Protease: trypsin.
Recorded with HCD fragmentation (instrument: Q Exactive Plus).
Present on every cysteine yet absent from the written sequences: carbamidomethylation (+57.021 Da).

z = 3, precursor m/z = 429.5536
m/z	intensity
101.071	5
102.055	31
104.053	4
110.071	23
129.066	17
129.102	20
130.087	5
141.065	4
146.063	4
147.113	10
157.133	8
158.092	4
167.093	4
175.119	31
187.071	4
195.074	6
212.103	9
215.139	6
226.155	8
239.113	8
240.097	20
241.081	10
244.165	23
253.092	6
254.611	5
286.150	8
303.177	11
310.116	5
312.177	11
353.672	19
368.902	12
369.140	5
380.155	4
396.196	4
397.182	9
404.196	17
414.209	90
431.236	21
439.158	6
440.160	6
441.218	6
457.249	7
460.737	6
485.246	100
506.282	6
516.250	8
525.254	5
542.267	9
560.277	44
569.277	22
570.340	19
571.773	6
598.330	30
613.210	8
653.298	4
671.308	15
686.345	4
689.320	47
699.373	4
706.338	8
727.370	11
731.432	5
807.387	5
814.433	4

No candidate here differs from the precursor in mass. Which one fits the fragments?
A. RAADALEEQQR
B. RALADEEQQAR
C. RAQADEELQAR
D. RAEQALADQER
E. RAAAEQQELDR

A fits best.

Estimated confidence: firm
Fragment assignments: {"y1+": 175.119, "y2+": 303.177, "y3+": 431.236, "y4+": 560.277, "y5+": 689.320, "b4+": 414.209, "b5+": 485.246, "b6+": 598.330, "b7+": 727.370, "y1-NH3+": 158.092, "y2-NH3+": 286.150, "y4-H2O+": 542.267, "y5-H2O+": 671.308, "b4-H2O+": 396.196, "b4-NH3+": 397.182, "a5+": 457.249, "a7+": 699.373, "internal-AD": 187.071, "imm(Q)": 101.071, "imm(E)": 102.055}